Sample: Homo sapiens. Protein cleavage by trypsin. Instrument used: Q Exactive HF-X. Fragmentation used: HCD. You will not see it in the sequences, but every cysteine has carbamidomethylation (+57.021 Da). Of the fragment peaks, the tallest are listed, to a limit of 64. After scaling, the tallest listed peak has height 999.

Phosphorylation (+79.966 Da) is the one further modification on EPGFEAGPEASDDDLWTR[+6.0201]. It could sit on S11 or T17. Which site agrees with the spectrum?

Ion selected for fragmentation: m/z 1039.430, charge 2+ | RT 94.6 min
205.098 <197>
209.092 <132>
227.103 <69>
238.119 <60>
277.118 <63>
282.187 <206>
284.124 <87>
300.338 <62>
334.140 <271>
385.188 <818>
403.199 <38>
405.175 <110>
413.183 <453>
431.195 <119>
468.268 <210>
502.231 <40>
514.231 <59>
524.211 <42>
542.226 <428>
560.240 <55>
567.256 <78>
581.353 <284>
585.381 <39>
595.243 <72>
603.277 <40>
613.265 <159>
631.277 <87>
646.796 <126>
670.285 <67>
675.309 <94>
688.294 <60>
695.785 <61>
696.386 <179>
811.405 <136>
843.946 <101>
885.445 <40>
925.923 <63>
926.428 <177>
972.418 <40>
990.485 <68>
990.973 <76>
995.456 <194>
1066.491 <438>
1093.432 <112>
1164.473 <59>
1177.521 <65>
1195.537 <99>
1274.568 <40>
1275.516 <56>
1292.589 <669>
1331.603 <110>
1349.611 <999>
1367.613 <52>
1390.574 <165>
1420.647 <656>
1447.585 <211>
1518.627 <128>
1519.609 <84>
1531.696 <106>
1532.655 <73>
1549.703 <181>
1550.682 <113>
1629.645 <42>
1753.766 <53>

The site is S11: EPGFEAGPEAS[+79.9663]DDDLWTR[+6.0201]. Ion evidence (y2 at 282.187, y3 at 468.268 and y4 at 581.353) fits S11, not T17.

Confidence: high
Labelled peaks: 282.187 = y2, 468.268 = y3, 581.353 = y4, 696.386 = y5, 811.405 = y6, 926.428 = y7, 1093.432 = y8, 1164.473 = y9, 1390.574 = y11, 695.785 = y11 2+, 1447.585 = y12, 1518.627 = y13, 227.103 = b2, 284.124 = b3, 431.195 = b4, 560.240 = b5, 631.277 = b6, 688.294 = b7, 995.456 = y8-H3PO4, 1066.491 = y9-H3PO4, 1195.537 = y10-H3PO4, 1275.516 = y10-H2O, 1292.589 = y11-H3PO4, 646.796 = y11-H3PO4 2+, 1349.611 = y12-H3PO4, 675.309 = y12-H3PO4 2+, 1420.647 = y13-H3PO4, 1549.703 = y14-H3PO4, 1629.645 = y14-H2O, 1753.766 = y16-H3PO4, 925.923 = y17-H3PO4 2+, 209.092 = b2-H2O, 413.183 = b4-H2O, 542.226 = b5-H2O, 613.265 = b6-H2O, 670.285 = b7-H2O, 403.199 = a4, 603.277 = a6, 205.098 = int GF, 277.118 = int FE, 334.140 = int GFE, 405.175 = int GFEA, 502.231 = int PGFEA